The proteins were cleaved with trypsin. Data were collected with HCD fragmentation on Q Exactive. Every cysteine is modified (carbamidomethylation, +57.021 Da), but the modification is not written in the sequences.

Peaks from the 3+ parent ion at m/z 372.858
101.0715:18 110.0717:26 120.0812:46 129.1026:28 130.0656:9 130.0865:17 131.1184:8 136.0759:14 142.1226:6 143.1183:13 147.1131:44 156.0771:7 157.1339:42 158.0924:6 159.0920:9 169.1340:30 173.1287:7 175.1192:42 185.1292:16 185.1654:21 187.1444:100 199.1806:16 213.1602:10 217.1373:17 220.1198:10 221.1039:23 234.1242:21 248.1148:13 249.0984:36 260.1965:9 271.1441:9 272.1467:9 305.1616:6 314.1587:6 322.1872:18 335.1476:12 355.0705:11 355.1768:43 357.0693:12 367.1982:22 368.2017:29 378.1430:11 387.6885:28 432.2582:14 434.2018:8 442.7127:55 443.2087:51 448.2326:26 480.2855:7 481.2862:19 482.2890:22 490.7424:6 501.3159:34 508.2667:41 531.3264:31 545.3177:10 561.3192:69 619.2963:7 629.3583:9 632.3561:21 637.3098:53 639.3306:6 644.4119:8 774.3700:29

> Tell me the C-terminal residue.
Residue: arginine (R).

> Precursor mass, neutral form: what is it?
Using (m/z − 1.00728) × 3, the mass is 1115.552 Da.

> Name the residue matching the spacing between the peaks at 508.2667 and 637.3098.
Here the gap is 129.0431, a match for glutamate (E) with its residue mass of 129.0426.

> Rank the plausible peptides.
1) TIQHEWFR (confidence 90%)
2) TLQHEWFR (confidence 10%)

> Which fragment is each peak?
imm Q: 101.0715
imm H: 110.0717
imm F: 120.0812
y1-NH3: 158.0924
imm W: 159.0920
y1: 175.1192
a2: 187.1444
y2-NH3: 305.1616
y2: 322.1872
y5²⁺: 387.6885
y6-H2O²⁺: 442.7127
y6-NH3²⁺: 443.2087
y3: 508.2667
y4-H2O: 619.2963
y4: 637.3098
y5: 774.3700